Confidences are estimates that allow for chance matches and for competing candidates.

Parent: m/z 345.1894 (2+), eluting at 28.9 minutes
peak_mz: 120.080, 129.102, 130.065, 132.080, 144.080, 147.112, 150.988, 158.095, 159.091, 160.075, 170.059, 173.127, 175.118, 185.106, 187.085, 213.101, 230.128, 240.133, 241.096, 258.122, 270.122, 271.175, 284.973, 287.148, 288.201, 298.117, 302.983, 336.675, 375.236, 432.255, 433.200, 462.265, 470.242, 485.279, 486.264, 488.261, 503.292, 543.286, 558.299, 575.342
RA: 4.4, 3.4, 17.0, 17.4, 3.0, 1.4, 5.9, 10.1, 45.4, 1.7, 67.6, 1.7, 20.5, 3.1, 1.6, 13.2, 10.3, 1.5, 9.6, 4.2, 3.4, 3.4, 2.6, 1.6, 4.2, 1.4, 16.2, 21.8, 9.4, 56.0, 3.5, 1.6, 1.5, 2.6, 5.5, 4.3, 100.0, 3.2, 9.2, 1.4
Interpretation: WAGSLR
Confidence: 99%
Alternatives: nothing close
PTMs: none; Formula: C31H48N10O8; Calculated mass: 688.3657 Da; Precursor mass error: -2.0 ppm; Intensity explained: 57%; Bond coverage: 5 of 5; Precursor neutral mass: 688.364 Da; Residues whose order the peaks leave open: none
Fragment assignments:
| m/z | ion |
|---|---|
| 503.292 | y5 |
| 432.255 | y4 |
| 159.091 | imm(W) |
| 336.675 | precursor-NH3++ |
| 175.118 | y1 |
| 230.128 | a2 |
| 375.236 | y3 |
| 486.264 | y5-NH3 |
| 258.122 | b2 |
| 288.201 | y2 |
| 271.175 | y2-NH3 |
| 485.279 | y5-H2O |
| 287.148 | a3 |

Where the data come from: The sample derives from Homo sapiens. Proteins were digested with trypsin. Method used for fragmentation: HCD.